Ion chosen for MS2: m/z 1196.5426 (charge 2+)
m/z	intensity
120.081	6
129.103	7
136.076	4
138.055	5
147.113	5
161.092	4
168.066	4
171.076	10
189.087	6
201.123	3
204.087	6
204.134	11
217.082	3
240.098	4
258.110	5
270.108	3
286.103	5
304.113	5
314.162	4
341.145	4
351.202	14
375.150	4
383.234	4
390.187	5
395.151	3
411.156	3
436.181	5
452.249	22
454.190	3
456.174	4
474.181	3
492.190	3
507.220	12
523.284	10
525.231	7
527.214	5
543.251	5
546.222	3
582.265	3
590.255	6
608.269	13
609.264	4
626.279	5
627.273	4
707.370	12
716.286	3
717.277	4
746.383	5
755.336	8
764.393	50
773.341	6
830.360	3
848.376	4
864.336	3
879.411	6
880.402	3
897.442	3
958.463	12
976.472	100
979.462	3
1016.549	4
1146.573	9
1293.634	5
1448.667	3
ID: STSTDAGNFAM[+15.9949]FGIPDGPSATFGK
Reliability: 99%
Formula: C104H154N26O37S
Theoretical neutral mass: 2391.0689 Da
Matched intensity: 69%
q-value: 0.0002
From protein: Cell wall protein, putative (AFUB_055710, B0Y3X0)
Observed mass: 2391.071 Da
Peptide ends: one end was not made by the enzyme
Ions assigned: 147.113 -> y1+, 204.134 -> y2+, 351.202 -> y3+, 452.249 -> y4+, 523.284 -> y5+, 707.370 -> y7+, 764.393 -> y8+, 879.411 -> y9+, 976.472 -> y10+, 1146.573 -> y12+, 1293.634 -> y13+, 189.087 -> b2+, 492.190 -> b5+, 129.103 -> y1-H2O+, 746.383 -> y8-H2O+, 958.463 -> y10-H2O+, 171.076 -> b2-H2O+, 258.110 -> b3-H2O+, 474.181 -> b5-H2O+, 716.286 -> b8-H2O+, 717.277 -> b8-NH3+, 864.336 -> b9-NH3+, 161.092 -> a2+, 217.082 -> int(TD), 270.108 -> int(PDG), 286.103 -> int(STD-H2O), 304.113 -> int(STD), 375.150 -> int(STDA), 454.190 -> int(PDGPS), 525.231 -> int(PDGPSA), 120.081 -> Imm-F

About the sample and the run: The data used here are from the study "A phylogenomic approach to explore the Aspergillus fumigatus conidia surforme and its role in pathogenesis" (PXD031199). Trypsin shaving of 1e9 conidia for 5 min at 37 C, filtered, acidified, dried; nanoLC (C18, 90 min gradient) on Q Exactive HF, Top15 DDA, positive mode. Sample details: material: conidial surface peptides (trypsin shaving); medium: potato dextrose agar. Peptides were generated by digestion with trypsin. MS used: Q Exactive HF.